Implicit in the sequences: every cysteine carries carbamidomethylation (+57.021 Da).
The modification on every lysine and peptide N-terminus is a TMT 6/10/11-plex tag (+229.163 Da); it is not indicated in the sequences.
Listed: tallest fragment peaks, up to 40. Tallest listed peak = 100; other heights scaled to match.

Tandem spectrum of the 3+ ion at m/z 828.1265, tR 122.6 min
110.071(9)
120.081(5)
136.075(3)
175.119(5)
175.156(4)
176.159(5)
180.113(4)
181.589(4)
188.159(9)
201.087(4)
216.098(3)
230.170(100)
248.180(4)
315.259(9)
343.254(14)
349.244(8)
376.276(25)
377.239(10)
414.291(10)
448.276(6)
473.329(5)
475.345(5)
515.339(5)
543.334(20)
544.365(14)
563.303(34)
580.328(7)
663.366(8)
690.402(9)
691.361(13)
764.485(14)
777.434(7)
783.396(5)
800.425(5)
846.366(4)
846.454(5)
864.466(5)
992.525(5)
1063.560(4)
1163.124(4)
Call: LAEFSSQAAEEEEKVK
How sure: 0.99
Molecular formula: C101[13C]12H183N22[15N]3O36
Calculated mass: 2481.3571 Da
Intensity explained: 54%
Ions assigned: 120.081 immonium F | 230.170 cleaved tag | 315.259 a1+ | 343.254 b1+ | 376.276 y1+ | 414.291 b2+ | 475.345 y2+ | 515.339 a3+ | 543.334 b3+ | 690.402 b4+ | 777.434 b5+ | 846.454 b6-H2O+ | 864.466 b6+ | 992.525 b7+ | 1063.560 b8+

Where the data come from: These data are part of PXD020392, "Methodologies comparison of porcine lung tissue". The biological source of the sample is Sus scrofa domesticus. Recorded for this sample: material: lung tissue; tmt mix: control and hydrogen sulfide inhalation lung samples; fraction: fraction 4. Digestion enzyme: trypsin. Peptides were fragmented with HCD and the spectra were recorded on Orbitrap Fusion Lumos.